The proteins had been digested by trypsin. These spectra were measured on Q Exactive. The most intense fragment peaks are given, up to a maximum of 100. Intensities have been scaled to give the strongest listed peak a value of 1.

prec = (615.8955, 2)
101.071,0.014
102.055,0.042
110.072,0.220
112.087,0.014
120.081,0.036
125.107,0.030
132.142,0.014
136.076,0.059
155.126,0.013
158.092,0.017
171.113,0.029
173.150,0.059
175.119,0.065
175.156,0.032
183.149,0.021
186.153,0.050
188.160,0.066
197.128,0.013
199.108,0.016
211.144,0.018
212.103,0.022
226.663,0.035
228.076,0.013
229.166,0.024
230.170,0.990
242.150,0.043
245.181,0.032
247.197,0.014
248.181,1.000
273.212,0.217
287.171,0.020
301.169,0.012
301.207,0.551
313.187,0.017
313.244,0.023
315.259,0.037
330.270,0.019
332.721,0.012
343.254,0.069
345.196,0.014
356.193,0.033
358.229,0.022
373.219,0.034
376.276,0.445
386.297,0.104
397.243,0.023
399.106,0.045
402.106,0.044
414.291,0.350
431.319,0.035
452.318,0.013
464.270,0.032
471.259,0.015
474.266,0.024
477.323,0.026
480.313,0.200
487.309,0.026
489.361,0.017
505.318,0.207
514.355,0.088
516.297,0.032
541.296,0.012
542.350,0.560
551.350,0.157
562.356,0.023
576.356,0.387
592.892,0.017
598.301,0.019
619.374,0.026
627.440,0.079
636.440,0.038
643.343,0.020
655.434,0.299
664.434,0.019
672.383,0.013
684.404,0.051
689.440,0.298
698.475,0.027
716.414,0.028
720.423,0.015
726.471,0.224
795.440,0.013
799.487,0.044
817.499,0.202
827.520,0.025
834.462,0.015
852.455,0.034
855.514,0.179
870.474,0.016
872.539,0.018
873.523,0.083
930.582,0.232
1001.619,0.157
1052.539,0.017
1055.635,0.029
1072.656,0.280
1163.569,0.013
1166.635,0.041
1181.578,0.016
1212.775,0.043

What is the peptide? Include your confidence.
- (+229.16)-ALQLAEK(+229.16), very strong, 99%

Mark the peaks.
101.071 is imm. Q | 102.055 is imm. E | 230.170 is tag ion | 242.150 is int. LQ | 273.212 is a1 | 301.207 is b1 | 313.187 is int. QLA | 376.276 is y1 | 386.297 is a2 | 414.291 is b2 | 487.309 is y2-H2O | 505.318 is y2 | 514.355 is a3 | 542.350 is b3 | 576.356 is y3 | 627.440 is a4 | 655.434 is b4 | 689.440 is y4 | 698.475 is a5 | 726.471 is b5 | 799.487 is y5-H2O | 817.499 is y5 | 827.520 is a6 | 855.514 is b6 | 930.582 is y6

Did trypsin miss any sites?
Count: 0.

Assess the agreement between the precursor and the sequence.
The theoretical value, m/z 615.8947, yields a relative error of +1.2 ppm.